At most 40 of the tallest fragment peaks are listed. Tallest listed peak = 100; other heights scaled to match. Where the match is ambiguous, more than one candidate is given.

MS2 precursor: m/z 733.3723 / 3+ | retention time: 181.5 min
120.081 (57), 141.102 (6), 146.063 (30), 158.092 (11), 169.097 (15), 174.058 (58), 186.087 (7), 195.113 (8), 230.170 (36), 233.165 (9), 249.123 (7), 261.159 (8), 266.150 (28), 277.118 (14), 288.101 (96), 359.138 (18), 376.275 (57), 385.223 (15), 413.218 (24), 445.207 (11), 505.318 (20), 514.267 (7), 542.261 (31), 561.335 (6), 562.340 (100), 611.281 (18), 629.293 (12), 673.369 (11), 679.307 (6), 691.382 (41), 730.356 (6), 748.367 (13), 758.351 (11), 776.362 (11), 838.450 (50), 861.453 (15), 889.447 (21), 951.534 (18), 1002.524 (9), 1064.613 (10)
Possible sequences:
  (ac)-MNAPPAFESFLLFEGEK(tmt): almost certain
PTMs: acetylation on the N-terminus and a TMT 6/10/11-plex tag on K17; Calculated monoisotopic mass: 2197.0968 Da; Explained intensity: 86%; Bonds covered: 10 of 16; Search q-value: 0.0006; Neutral mass: 2197.095 Da
Labelled peaks:
120.081 imm F
141.102 int(AP-28)
146.063 a1
158.092 int(NA-28)
169.097 int(AP)
174.058 b1
186.087 int(NA)
195.113 int(PP)
230.170 whole tag
233.165 int(FL-28)
249.123 int(FE-28)
261.159 int(FL)
266.150 int(APP)
277.118 int(FE)
288.101 b2
359.138 b3
376.275 y1
413.218 int(PPAF)
445.207 int(PAFE)
505.318 y2
542.261 int(PPAFE)
562.340 y3
629.293 int(PPAFES)
673.369 y4-18
679.307 int(PAFESF)
691.382 y4
838.450 y5
951.534 y6
1064.613 y7

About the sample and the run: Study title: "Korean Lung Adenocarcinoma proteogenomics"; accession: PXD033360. Species of origin: Homo sapiens. The digest was prepared with trypsin. Acquisition: HCD on Q Exactive.